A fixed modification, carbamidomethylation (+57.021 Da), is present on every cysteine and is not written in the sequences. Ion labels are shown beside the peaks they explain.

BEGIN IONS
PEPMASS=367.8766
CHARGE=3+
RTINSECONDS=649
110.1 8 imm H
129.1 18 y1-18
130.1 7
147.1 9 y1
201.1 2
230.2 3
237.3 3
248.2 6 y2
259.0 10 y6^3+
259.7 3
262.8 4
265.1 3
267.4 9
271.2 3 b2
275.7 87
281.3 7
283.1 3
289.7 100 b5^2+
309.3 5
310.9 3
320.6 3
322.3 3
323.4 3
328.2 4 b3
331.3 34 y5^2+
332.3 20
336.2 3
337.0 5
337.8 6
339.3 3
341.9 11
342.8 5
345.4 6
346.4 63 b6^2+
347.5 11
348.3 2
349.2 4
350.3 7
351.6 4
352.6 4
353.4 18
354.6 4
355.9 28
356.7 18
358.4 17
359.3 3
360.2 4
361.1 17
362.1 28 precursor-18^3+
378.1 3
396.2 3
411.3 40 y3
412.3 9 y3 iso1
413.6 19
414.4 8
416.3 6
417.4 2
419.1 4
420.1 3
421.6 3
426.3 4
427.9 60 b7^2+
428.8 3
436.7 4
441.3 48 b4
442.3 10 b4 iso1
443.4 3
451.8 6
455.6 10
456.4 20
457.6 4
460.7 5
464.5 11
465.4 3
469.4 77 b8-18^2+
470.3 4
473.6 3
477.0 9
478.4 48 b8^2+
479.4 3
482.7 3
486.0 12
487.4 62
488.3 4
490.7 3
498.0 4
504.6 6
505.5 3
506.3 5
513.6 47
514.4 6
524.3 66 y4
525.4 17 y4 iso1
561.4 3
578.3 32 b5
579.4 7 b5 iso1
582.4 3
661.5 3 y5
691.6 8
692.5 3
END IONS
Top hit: NRGIHLYTK 0.99
Mods: none
Theoretical neutral mass: 1100.6091 Da
Share of listed intensity explained: 52%
Backbone bonds with an ion: 7 of 8
Protein: Anti-sigma-G factor Gin (csfB, P37534)
Taxon: Bacillus subtilis
Neutral mass: 1100.608 Da
Order taken from the database: N1-R2

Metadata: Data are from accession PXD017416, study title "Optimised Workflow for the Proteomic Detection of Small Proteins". In terms of species, the sample is from Bacillus subtilis subsp. subtilis str. 168. The sample: strain: 168 trp+; material: cells (intracellular proteins); extract: Lys-C digest; method: LTQ Orbitrap Elite, CID. The peptide ions were fragmented by CID. Fragments were measured at unit resolution, so match them within 0.5 m/z.